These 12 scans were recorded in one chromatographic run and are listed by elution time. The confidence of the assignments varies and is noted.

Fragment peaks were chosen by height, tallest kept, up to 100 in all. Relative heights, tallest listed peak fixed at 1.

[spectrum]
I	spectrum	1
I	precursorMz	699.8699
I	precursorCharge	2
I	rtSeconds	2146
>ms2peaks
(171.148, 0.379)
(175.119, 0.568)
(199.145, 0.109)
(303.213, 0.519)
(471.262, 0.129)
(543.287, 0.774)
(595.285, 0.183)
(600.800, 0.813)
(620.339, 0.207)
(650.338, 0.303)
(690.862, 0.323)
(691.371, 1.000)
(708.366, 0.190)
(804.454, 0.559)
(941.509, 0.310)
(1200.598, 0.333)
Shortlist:
1) VVDGSHLASTEKR (99%)
Modifications: none
Calculated monoisotopic mass: 1397.7263 Da
Intensity explained: 100%
Taxon: Pseudomonas putida
Order not fixed by the main ion series: G4-S5, S9-E11
Annotation: 175.119 (y1), 303.213 (y2), 620.339 (y5), 691.371 (y6), 804.454 (y7), 941.509 (y8), 471.262 (y8^2+), 543.287 (y10^2+), 1200.598 (y11), 600.800 (y11^2+), 650.338 (y12^2+), 199.145 (b2), 595.285 (b6), 708.366 (b7), 171.148 (a2), 690.862 (prec-H2O^2+)

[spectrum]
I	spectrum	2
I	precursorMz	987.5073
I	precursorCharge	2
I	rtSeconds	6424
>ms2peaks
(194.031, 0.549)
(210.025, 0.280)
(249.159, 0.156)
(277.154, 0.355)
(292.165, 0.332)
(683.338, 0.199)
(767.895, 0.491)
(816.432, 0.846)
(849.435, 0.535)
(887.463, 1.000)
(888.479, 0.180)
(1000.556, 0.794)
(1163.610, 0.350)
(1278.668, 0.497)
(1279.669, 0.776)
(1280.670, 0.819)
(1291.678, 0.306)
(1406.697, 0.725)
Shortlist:
1) LYYKDQYLAGANTQVAR (99%)
Modifications: none
Calculated monoisotopic mass: 1973.0007 Da
Intensity explained: 66%
Taxon: Pseudomonas putida
Order not fixed by the main ion series: L1-Y2, G10-R17
Annotation: 816.432 (y8), 887.463 (y9), 1000.556 (y10), 1163.610 (y11), 1291.678 (y12), 1406.697 (y13), 767.895 (y14^2+), 849.435 (y15^2+), 277.154 (b2), 683.338 (b5), 249.159 (a2), 292.165 (int YK)

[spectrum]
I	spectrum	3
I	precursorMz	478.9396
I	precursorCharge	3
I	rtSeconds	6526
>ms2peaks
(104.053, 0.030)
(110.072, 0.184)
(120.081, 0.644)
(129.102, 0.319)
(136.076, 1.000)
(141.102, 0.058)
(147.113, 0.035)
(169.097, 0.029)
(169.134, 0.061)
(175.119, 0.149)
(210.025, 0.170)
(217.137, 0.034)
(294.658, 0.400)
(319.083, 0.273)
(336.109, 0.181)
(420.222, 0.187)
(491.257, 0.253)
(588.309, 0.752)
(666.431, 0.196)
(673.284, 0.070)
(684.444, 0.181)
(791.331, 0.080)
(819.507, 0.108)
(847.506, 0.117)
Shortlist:
1) VRLTITYPASTGR (90%)
Modifications: none
Calculated monoisotopic mass: 1433.7991 Da
Intensity explained: 74%
Taxon: Pseudomonas putida
Order not fixed by the main ion series: V1-T6, S10-G12
Annotation: 175.119 (y1), 420.222 (y4), 491.257 (y5), 588.309 (y6), 294.658 (y6^2+), 684.444 (b6), 847.506 (b7), 120.081 (b2-NH3^2+), 666.431 (b6-H2O), 819.507 (a7), 141.102 (int PA-CO), 169.097 (int PA), 136.076 (imm. Y)

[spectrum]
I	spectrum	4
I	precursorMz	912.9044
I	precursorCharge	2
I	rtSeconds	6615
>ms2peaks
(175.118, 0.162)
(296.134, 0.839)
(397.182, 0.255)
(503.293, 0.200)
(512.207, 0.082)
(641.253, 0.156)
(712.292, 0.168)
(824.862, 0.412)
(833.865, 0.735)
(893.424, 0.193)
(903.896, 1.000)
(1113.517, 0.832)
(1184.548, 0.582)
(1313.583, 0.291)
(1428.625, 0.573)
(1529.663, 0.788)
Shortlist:
1) TGHTDEAGYC(cam)MVASAVR (99%)
Modifications: carbamidomethylation on C10
Calculated monoisotopic mass: 1823.7931 Da
Intensity explained: 100%
Taxon: Pseudomonas putida
Order not fixed by the main ion series: T1-G2, G8-Y9, C10-V12, A13-V16
Annotation: 175.118 (y1), 503.293 (y5), 893.424 (y8), 1113.517 (y10), 1184.548 (y11), 1313.583 (y12), 1428.625 (y13), 1529.663 (y14), 833.865 (y15^2+), 296.134 (b3), 397.182 (b4), 512.207 (b5), 641.253 (b6), 712.292 (b7), 824.862 (y15-H2O^2+), 903.896 (prec-H2O^2+)

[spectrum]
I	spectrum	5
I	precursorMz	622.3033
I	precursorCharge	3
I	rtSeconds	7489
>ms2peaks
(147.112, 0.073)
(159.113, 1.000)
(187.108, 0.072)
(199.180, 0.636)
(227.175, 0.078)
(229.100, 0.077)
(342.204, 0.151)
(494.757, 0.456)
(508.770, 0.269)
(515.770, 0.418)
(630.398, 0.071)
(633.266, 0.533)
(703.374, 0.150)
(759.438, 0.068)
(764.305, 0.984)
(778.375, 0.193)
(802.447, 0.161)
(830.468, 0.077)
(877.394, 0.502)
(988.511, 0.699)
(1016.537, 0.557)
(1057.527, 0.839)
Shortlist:
1) MRTEDMLPIC(cam)DKLDK (90%)
Modifications: carbamidomethylation on C10
Calculated monoisotopic mass: 1863.8893 Da
Intensity explained: 43%
Taxon: Pseudomonas putida
Order not fixed by the main ion series: M1-D5, P8-I9, C10-D14
Annotation: 147.112 (y1), 778.375 (y6), 988.511 (y8), 494.757 (y8^2+), 633.266 (b5), 764.305 (b6), 877.394 (b7)

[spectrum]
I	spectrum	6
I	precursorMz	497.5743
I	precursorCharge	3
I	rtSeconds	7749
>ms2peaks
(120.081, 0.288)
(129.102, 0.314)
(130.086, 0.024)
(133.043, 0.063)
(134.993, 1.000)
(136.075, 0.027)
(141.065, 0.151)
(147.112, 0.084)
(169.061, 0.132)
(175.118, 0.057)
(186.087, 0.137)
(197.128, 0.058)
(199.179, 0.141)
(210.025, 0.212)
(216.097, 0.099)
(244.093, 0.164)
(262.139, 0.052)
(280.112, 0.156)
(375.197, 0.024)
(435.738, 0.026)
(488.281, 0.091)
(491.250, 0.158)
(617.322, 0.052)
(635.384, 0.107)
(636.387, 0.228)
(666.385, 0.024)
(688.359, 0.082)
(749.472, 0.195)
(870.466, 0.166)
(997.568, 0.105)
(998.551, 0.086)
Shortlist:
1) ANC(cam)FQGFYKLDK (90%)
Modifications: carbamidomethylation on C3
Calculated monoisotopic mass: 1489.7024 Da
Intensity explained: 33%
Taxon: Pseudomonas putida
Order not fixed by the main ion series: A1-N2, C3-Q5, G6-F7, Y8-L10
Annotation: 147.112 (y1), 262.139 (y2), 666.385 (y5), 870.466 (y7), 435.738 (y7^2+), 186.087 (b2), 129.102 (y1-H2O), 130.086 (y1-NH3), 491.250 (y8-NH3^2+), 169.061 (b2-NH3), 120.081 (imm. F), 133.043 (imm. C(cam)), 136.075 (imm. Y)

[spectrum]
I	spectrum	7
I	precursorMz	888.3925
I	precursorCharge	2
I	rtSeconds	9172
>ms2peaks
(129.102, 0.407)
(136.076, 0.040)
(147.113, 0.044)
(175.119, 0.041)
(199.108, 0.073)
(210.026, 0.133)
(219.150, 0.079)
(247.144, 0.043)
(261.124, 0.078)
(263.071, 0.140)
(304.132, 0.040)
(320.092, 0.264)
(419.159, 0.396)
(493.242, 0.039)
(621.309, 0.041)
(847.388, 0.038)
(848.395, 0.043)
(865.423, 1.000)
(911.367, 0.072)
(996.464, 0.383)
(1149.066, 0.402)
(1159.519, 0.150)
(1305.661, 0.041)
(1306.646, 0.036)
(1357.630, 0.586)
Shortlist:
1) VGM(ox)DPTYMPFQMTNK (99%)
Modifications: oxidation on M3
Calculated monoisotopic mass: 1774.7729 Da
Intensity explained: 81%
Taxon: Pseudomonas putida
Order not fixed by the main ion series: V1-M3, P5-T6, P9-F10, M12-N14
Annotation: 147.113 (y1), 493.242 (y4), 621.309 (y5), 865.423 (y7), 996.464 (y8), 1159.519 (y9), 1357.630 (y11), 304.132 (b3), 419.159 (b4), 911.367 (b8), 848.395 (y7-NH3), 129.102 (a2), 199.108 (int PT), 263.071 (int M(ox)D), 320.092 (int GM(ox)D), 136.076 (imm. Y)

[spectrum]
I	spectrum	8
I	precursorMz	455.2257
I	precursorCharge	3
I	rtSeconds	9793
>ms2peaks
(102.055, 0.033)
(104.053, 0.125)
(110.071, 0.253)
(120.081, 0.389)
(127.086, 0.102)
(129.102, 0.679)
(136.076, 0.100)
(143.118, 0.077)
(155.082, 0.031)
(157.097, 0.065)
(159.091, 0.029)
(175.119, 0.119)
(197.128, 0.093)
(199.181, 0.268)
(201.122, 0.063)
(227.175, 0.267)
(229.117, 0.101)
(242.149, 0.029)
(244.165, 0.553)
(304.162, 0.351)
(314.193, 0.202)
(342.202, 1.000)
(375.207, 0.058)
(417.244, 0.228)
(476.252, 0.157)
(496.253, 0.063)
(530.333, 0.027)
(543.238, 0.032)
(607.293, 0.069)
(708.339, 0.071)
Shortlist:
1) AGLADDLTMTMPK (99%)
Modifications: none
Calculated monoisotopic mass: 1362.6523 Da
Intensity explained: 31%
Taxon: Pseudomonas putida
Order not fixed by the main ion series: A1-L3, A4-D6, P12-K13
Annotation: 244.165 (y2), 375.207 (y3), 476.252 (y4), 607.293 (y5), 708.339 (y6), 242.149 (b3), 543.238 (b6), 129.102 (y1-H2O), 104.053 (imm. M)

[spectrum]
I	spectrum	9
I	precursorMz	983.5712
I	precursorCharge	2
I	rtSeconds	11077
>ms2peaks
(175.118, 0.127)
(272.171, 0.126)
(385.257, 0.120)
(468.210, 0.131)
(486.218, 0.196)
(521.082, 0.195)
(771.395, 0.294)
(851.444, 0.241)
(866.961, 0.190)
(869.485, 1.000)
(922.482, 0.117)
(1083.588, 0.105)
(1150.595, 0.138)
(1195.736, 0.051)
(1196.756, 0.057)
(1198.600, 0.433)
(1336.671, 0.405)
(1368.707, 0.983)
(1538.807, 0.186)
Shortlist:
1) ALRSEVDILTLTATPIPR (60%)
Annotation: 175.118 (y1), 272.171 (y2), 385.257 (y3), 1195.736 (y11), 771.395 (b7)

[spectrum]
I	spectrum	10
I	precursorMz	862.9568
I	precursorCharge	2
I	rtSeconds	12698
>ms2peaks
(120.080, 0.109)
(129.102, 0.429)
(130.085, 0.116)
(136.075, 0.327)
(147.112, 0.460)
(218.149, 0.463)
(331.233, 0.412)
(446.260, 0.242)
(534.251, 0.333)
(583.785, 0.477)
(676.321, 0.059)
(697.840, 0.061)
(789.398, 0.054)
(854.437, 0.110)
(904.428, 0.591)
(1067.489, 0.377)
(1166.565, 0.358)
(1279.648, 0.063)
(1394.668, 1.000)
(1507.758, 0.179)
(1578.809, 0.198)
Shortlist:
1) RC(cam)PYVIDYVIDLAK (99%)
Modifications: carbamidomethylation on C2
Calculated monoisotopic mass: 1723.8967 Da
Intensity explained: 95%
Taxon: Pseudomonas putida
Order not fixed by the main ion series: R1-V5
Annotation: 147.112 (y1), 218.149 (y2), 331.233 (y3), 446.260 (y4), 676.321 (b5), 789.398 (b6), 904.428 (b7), 1067.489 (b8), 534.251 (b8^2+), 1166.565 (b9), 583.785 (b9^2+), 1279.648 (b10), 1394.668 (b11), 697.840 (b11^2+), 1507.758 (b12), 129.102 (y1-H2O), 130.085 (y1-NH3), 854.437 (prec-NH3^2+), 136.075 (imm. Y)

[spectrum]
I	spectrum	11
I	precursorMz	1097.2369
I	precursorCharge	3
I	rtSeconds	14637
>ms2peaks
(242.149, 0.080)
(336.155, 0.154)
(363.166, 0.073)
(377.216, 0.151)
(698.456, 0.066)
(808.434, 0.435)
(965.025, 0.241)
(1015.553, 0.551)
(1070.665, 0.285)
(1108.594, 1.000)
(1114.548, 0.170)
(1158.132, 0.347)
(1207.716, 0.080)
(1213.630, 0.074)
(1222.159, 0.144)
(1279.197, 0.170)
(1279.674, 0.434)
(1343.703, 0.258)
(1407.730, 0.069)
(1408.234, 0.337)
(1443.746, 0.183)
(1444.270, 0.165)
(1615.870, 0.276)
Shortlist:
1) LAGYAEQNQVWTSLIGMGYHGTITPTVILR (90%)
Modifications: none
Calculated monoisotopic mass: 3288.6965 Da
Intensity explained: 68%
Taxon: Pseudomonas putida
Order not fixed by the main ion series: L1-G3, Y4-A5, E6-Q7, S13-I15, G16-Y19, G21-T24, P25-R30
Annotation: 698.456 (y6), 1070.665 (y10), 1207.716 (y11), 1615.870 (y15), 808.434 (y15^2+), 965.025 (y18^2+), 1015.553 (y19^2+), 1108.594 (y20^2+), 1158.132 (y21^2+), 1222.159 (y22^2+), 1279.197 (y23^2+), 1407.730 (y25^2+), 242.149 (b3), 1213.630 (y22-NH3^2+), 363.166 (int AGYA)

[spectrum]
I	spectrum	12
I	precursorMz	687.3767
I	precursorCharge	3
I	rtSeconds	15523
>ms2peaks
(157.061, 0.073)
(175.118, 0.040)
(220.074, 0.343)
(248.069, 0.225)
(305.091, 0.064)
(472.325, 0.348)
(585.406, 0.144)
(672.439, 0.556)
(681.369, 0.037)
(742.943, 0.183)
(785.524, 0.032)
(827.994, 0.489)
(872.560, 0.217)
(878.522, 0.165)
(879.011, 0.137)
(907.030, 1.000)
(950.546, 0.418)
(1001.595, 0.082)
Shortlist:
1) C(cam)SGTGIIRDVESLSLAILR (99%)
Modifications: carbamidomethylation on C1
Calculated monoisotopic mass: 2059.1096 Da
Intensity explained: 95%
Taxon: Pseudomonas putida
Order not fixed by the main ion series: G5-I6, I7-V10, A16-L18
Annotation: 175.118 (y1), 472.325 (y4), 585.406 (y5), 672.439 (y6), 785.524 (y7), 872.560 (y8), 1001.595 (y9), 742.943 (y13^2+), 827.994 (y15^2+), 878.522 (y16^2+), 907.030 (y17^2+), 950.546 (y18^2+), 248.069 (b2), 305.091 (b3), 220.074 (a2), 681.369 (prec-H2O^3+)

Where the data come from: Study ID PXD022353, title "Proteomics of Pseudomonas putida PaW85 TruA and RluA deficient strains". Sample organism: Pseudomonas putida KT2440. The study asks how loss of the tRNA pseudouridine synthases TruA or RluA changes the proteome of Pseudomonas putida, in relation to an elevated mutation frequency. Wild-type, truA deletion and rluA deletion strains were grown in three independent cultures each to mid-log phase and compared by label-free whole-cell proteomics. Experimental condition: strain: PaW85 (KT2440 isogenic); material: whole cells; genotype: truA deletion; medium: M9 glucose + casamino acids; time: mid-log phase. The protease used was trypsin. Run on LTQ Orbitrap XL.